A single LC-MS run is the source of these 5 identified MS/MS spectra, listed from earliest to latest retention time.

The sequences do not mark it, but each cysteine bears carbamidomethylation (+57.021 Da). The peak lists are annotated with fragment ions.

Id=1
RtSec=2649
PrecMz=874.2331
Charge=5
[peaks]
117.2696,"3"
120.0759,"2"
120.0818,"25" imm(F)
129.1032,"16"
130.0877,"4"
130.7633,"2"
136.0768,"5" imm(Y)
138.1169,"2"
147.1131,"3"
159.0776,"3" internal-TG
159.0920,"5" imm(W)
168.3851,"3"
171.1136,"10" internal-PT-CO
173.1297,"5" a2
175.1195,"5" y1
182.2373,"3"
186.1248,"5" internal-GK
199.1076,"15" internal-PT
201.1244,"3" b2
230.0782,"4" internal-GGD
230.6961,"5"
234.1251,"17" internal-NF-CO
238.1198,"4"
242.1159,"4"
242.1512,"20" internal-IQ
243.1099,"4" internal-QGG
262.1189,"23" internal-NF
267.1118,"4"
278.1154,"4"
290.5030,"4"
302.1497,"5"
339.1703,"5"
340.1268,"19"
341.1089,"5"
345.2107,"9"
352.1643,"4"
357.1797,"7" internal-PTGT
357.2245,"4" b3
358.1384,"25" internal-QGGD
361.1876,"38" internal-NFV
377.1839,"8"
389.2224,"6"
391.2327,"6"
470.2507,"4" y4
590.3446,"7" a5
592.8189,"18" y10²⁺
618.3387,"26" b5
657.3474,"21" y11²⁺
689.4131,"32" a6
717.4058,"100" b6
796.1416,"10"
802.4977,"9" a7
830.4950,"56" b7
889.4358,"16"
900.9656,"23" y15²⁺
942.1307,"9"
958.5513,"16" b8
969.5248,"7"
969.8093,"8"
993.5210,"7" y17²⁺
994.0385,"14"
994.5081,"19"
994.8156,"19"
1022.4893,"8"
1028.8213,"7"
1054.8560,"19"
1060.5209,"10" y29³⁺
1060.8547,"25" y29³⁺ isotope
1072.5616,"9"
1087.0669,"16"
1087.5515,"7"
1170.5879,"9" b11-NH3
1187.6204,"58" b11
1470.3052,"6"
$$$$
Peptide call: SIRNFVIQGGDPTGTGTGGESYWGKPFKDEFRPNLSHTGR as its M+1 isotope [fairly high]
Modifications: none
Monoisotopic mass: 4365.1315 Da

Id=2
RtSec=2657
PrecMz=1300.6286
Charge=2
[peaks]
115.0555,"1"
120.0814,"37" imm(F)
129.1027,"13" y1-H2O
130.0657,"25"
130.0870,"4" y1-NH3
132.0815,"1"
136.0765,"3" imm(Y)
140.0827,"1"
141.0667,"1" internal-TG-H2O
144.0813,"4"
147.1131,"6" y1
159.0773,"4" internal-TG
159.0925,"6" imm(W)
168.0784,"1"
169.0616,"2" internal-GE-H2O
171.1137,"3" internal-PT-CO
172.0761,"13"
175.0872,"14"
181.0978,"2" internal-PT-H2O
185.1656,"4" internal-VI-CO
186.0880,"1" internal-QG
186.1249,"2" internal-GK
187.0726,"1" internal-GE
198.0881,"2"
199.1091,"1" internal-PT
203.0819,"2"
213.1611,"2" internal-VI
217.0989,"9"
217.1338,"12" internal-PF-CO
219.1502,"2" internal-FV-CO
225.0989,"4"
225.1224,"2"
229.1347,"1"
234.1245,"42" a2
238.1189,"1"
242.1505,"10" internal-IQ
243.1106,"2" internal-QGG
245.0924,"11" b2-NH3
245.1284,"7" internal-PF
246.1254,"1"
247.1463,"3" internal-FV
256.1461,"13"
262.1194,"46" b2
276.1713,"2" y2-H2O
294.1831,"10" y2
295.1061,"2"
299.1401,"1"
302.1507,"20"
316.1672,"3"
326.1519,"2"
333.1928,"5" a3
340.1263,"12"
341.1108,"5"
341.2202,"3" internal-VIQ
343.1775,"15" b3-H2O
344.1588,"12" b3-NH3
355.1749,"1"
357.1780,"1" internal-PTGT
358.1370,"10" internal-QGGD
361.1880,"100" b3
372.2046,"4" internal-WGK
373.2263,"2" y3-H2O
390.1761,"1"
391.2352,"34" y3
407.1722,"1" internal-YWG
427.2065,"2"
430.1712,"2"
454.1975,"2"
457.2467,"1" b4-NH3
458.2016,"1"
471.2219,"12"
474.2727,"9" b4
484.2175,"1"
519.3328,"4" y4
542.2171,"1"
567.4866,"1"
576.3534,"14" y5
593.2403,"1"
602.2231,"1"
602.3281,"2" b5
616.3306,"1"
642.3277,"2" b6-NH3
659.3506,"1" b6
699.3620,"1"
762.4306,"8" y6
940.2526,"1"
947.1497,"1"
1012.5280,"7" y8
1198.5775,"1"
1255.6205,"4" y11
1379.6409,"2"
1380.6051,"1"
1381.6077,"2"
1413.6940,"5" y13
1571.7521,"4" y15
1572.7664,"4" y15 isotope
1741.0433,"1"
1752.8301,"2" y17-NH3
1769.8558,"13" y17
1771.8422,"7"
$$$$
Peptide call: NFVIQGGDPTGTGTGGESYWGKPFK [high]
Modifications: none
Monoisotopic mass: 2599.2343 Da

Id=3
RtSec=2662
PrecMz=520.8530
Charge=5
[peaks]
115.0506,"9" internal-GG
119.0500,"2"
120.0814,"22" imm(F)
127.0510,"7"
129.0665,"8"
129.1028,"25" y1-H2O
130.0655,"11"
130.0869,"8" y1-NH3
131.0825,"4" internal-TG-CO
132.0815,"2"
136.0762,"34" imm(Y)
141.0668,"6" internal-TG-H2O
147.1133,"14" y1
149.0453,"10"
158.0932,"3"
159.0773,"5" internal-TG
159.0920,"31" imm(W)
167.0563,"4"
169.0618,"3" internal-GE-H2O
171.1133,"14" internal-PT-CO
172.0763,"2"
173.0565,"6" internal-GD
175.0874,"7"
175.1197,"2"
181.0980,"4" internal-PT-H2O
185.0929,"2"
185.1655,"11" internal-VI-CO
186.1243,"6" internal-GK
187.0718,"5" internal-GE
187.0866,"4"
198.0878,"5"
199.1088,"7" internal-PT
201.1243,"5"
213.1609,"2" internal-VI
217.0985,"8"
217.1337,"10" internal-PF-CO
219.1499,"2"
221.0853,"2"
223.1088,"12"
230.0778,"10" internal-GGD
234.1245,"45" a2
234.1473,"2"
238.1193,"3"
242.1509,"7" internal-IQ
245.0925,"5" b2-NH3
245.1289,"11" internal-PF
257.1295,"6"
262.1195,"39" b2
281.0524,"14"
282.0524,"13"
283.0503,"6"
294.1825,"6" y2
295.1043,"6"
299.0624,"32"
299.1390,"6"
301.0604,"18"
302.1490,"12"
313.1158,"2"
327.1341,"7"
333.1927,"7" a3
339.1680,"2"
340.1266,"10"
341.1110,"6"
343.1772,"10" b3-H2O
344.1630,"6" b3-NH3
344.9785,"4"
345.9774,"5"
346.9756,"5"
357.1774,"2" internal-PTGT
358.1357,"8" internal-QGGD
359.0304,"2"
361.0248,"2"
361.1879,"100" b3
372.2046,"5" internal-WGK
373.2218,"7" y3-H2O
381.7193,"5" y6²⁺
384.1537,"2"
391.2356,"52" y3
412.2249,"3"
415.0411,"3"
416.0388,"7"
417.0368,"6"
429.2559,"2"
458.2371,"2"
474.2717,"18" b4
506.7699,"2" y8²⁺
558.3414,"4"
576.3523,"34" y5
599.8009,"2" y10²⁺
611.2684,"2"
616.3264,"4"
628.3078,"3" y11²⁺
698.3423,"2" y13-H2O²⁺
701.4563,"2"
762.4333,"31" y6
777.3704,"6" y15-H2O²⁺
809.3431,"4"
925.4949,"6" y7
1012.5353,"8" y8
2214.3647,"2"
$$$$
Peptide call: NFVIQGGDPTGTGTGGESYWGKPFK [fairly high]
Modifications: none
Monoisotopic mass: 2599.2343 Da

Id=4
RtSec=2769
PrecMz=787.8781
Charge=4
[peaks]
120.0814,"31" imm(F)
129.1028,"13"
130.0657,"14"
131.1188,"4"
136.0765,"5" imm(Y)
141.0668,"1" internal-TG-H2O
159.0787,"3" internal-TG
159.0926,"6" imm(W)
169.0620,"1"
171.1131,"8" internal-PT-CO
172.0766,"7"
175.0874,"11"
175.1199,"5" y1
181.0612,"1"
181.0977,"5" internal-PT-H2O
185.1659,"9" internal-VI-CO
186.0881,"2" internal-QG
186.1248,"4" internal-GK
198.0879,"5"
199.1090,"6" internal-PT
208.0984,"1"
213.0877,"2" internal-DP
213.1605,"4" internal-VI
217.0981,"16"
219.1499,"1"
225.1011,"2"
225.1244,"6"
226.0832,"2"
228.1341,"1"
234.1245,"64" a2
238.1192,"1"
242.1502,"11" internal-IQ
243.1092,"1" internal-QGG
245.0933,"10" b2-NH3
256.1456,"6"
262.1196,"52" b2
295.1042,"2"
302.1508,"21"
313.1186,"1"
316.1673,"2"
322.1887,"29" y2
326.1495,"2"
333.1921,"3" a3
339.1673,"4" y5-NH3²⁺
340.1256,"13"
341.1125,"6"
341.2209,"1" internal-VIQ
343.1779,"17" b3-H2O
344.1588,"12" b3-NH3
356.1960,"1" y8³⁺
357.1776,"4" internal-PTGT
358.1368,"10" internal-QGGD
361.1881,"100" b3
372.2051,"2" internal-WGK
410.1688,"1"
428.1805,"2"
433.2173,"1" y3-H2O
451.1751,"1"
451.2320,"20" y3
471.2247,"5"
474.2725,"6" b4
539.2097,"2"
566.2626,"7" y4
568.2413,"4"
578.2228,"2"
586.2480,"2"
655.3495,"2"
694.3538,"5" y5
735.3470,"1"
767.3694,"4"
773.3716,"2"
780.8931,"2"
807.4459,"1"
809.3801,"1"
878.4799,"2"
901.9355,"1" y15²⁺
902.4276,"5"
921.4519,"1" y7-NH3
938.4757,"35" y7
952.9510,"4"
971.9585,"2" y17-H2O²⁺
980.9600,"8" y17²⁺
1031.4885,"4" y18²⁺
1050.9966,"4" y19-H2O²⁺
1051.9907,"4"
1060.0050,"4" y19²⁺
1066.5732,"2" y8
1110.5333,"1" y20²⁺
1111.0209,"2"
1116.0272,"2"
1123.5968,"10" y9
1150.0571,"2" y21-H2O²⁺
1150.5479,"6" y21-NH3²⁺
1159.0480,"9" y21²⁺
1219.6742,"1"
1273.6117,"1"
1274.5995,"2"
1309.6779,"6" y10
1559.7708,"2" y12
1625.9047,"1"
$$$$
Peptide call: NFVIQGGDPTGTGTGGESYWGKPFKDEFR as its M+1 isotope [fairly high]
Modifications: none
Monoisotopic mass: 3146.4734 Da

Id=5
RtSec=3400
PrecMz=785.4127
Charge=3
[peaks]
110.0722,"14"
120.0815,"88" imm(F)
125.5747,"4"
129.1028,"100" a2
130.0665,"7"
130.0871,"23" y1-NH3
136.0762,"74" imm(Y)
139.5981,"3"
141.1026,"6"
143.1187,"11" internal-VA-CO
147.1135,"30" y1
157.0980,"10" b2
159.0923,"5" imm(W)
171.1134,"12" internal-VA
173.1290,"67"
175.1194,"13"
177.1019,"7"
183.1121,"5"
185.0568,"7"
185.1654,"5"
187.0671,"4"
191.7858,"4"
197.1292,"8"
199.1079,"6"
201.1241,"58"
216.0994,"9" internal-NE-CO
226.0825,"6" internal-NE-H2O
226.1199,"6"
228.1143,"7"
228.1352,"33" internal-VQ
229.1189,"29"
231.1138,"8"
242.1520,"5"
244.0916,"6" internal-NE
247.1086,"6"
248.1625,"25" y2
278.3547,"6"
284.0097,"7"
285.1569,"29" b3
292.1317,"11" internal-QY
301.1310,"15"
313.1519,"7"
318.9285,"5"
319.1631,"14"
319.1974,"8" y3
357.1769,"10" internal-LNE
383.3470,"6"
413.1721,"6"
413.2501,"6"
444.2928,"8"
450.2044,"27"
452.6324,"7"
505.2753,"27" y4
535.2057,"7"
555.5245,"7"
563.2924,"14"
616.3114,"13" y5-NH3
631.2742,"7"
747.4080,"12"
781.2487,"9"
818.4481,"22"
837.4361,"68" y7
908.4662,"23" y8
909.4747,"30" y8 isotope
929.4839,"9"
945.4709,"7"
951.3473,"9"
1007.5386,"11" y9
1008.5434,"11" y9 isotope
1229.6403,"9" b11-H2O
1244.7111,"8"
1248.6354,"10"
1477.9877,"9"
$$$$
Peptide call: GVQYLNEIKDSVVAGFQWATK as its M+1 isotope [fairly high]
Modifications: none
Monoisotopic mass: 2352.2114 Da

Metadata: The specimen is from Homo sapiens. Cleaved with trypsin. Peptides were fragmented with HCD.